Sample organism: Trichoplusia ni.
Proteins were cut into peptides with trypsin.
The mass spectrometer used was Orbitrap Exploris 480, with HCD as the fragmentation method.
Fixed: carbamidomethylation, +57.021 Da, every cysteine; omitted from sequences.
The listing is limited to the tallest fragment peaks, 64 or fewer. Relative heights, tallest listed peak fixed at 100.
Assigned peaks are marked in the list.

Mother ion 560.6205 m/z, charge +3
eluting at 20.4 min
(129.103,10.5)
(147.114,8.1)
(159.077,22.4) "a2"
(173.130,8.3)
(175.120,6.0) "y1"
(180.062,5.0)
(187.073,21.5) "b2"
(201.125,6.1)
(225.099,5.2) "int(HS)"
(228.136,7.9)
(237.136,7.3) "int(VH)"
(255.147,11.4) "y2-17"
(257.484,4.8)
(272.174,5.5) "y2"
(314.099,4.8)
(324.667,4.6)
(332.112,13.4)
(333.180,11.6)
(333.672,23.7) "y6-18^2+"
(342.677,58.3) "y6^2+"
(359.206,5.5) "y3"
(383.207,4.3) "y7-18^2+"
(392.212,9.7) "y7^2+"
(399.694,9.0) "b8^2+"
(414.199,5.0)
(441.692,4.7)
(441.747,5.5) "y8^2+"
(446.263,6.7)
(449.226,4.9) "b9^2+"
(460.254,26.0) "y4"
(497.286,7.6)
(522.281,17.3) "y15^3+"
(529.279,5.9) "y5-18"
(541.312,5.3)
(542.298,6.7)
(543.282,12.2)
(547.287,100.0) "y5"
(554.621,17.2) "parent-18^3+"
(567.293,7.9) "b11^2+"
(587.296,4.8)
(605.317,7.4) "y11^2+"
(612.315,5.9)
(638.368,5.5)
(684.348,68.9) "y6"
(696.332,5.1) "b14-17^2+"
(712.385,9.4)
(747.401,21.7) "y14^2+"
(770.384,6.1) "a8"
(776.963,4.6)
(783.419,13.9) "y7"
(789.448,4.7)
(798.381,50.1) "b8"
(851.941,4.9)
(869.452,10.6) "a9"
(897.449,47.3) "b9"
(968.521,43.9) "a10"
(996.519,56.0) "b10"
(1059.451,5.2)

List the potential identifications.
DAAGRPTEVVHSTSPR (very high, 99%)